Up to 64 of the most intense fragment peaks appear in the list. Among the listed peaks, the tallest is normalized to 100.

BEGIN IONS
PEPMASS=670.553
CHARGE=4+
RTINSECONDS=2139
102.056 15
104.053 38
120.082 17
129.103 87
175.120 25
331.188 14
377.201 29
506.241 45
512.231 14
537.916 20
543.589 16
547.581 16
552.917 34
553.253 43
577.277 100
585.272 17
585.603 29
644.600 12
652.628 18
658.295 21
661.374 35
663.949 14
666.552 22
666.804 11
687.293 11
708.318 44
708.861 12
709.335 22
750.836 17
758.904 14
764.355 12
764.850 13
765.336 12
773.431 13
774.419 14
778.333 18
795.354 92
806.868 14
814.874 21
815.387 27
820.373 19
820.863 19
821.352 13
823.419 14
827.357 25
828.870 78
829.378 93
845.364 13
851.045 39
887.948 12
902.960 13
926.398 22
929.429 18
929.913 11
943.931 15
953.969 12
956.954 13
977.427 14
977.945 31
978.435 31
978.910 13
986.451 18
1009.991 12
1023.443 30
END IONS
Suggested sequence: no confident match
Neutral mass: 2678.183 Da

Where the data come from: The sample was prepared from Desulfofundulus sp. TPOSR. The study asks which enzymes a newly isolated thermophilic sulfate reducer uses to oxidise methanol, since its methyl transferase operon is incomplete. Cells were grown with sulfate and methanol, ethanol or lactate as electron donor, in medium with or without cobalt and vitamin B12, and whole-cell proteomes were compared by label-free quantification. Recorded for this sample: strain: TPOSR (DSM 110707); genome: GCF_011393055.1; material: cells; treatment: lactate (20 mM) as electron donor; time: mid-exponential phase. enzyme=trypsin. Mass spectrometer Orbitrap Exploris 480, fragmentation HCD.